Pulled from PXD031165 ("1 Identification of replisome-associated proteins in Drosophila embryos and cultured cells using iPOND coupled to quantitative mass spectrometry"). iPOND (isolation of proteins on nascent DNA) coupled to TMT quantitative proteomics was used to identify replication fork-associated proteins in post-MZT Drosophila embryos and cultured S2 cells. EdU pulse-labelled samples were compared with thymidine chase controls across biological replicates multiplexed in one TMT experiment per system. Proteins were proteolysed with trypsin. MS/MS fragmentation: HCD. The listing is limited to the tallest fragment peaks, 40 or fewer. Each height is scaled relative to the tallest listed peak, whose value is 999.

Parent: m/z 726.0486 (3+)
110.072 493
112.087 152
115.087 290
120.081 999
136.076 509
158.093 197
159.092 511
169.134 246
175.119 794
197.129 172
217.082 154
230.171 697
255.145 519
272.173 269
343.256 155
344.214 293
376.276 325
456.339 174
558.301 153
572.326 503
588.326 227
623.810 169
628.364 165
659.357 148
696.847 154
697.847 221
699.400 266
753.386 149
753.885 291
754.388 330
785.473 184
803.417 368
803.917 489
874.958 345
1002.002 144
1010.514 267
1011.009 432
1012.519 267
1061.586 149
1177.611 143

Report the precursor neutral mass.
In daltons, 2175.124, from (m/z − 1.00728) × 3.

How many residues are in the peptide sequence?
Its length is 16 residues.

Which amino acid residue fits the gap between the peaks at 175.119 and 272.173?
The gap comes to 97.054. The residue that fits is proline (P), residue mass 97.053.

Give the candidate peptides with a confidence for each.
[+229.1629]-NLDSWRDEFLIQASPR, very high, 99%

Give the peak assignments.
immonium R-NH3 (112.087); immonium F (120.081); y1-NH3 (158.093); immonium W (159.092); y1 (175.119); whole tag (230.171); y2-NH3 (255.145); y2 (272.173); b1 (344.214); y5 (558.301); b3 (572.326); b4 (659.357); b9²⁺ (696.847); b10²⁺ (753.386)

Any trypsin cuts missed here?
The enzyme failed to cut after R6, giving a count of 1.

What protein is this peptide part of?
Ras-related protein Rab7 (Rab7, O76742), residues 98 to 113.

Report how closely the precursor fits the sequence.
Expected m/z 726.0498; deviation -1.6 ppm.